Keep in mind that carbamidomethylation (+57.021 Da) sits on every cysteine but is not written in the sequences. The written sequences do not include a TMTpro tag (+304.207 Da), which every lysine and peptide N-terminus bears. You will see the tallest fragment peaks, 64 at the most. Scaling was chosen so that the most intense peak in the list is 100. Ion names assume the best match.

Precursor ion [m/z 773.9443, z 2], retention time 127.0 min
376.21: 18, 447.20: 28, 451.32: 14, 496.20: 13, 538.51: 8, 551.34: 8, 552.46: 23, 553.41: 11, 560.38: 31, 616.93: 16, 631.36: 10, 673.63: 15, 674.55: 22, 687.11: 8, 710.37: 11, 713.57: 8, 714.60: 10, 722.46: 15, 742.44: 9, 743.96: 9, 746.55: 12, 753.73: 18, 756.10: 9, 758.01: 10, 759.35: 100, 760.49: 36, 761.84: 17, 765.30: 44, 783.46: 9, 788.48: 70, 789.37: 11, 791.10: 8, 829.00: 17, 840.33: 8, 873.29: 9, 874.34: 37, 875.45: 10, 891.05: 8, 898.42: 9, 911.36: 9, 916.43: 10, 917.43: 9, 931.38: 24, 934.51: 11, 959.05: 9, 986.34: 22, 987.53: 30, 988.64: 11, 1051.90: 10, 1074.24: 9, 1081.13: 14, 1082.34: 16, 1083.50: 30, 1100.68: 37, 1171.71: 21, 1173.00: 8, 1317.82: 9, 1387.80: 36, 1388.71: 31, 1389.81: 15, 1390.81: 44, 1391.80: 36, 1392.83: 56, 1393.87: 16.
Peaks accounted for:
| m/z | ion |
|---|---|
| 376.21 | b1 |
| 447.20 | y4 or b2 |
| 560.38 | b3 or y5 |
| 631.36 | y6 |
| 759.35 | y7 |
| 760.49 | y7 13C |
| 765.30 | parent-H2O++ |
| 788.48 | b5 |
| 789.37 | b5 13C |
| 874.34 | y8 |
| 875.45 | y8 13C |
| 916.43 | b6 |
| 987.53 | y9 or b7 |
| 1100.68 | y10 or b8 |
| 1171.71 | y11 |
Suggested sequence: AALLDQALSNAR
Probability correct: 99%
Modified residues: only the fixed ones
Elemental formula: C60[13C]7H116N18[15N]2O21
Calculated monoisotopic mass: 1545.8799 Da
Error: -3.8 ppm
Bond coverage: 4 of 11
Stretches of unproven order: A2-L4, A7-R12

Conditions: Organism of origin: Homo sapiens. Biotin labeling (500 µM, 1 h), streptavidin pulldown, on-bead trypsin digestion, TMT10plex labeling, high-pH reversed-phase fractionation into 8 fractions; nano-LC C18 on Orbitrap Fusion with multinotch SPS-MS3; Proteome Discoverer 2.4. Recorded for this sample: strain: HEK293A; material: cells; extract: streptavidin pulldown of biotinylated proteins; multiplexed conditions: Galphaq(Q209L)-TurboID, Galphaq(wild type)-TurboID, TurboID-CaaX control. The protease here was trypsin. Mass spectrometer: Orbitrap Fusion. Fragmentation method: CID. Fragment m/z values are accurate only to about 0.5.